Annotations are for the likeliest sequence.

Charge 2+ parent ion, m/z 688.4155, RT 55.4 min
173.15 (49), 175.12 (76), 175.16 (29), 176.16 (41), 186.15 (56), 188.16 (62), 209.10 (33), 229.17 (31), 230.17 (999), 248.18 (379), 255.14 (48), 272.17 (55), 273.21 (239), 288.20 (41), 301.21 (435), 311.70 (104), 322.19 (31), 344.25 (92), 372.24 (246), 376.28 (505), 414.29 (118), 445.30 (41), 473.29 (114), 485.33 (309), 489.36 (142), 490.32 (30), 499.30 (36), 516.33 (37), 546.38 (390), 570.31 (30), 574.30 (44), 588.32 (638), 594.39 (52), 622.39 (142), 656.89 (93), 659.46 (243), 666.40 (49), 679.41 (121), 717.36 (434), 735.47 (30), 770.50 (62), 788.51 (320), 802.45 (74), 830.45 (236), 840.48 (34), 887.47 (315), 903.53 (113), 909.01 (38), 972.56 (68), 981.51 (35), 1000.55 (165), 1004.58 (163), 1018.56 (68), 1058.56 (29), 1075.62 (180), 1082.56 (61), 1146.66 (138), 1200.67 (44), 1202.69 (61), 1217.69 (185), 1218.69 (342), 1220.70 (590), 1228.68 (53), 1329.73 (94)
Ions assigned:
y1: 376.28
y2: 489.36
y3: 546.38
y4: 659.46
y5: 788.51
y6: 903.53
y7: 1004.58
y8: 1075.62
b1: 301.21
b2: 372.24
b3: 473.29
b4: 588.32
b5: 717.36
b6: 830.45
b7: 887.47
b8: 1000.55
y5-H2O: 770.50
b4-H2O: 570.31
a1: 273.21
a2: 344.25
a3: 445.30
a6: 802.45
a8: 972.56
prec-H2O²⁺: 679.41
intact tag: 230.17
First choice: (tmt)-AATDELGLK(tmt)
Reliability: firm
Mods: a TMT 6/10/11-plex tag on the N-terminus and a TMT 6/10/11-plex tag on K9; Elemental formula: C55[13C]8H108N12[15N]2O19; Calculated mass: 1374.8124 Da; Precursor error: +2.9 ppm; Intensity explained: 63%; Stretches of unproven order: none

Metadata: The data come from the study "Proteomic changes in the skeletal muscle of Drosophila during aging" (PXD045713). The sample analysed here came from Drosophila melanogaster. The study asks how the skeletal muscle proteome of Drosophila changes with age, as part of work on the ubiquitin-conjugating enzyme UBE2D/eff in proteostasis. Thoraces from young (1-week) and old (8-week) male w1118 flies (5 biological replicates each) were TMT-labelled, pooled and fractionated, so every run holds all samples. Proteolytic enzyme: trypsin. Peptides were fragmented with HCD and the spectra were recorded on Orbitrap Fusion.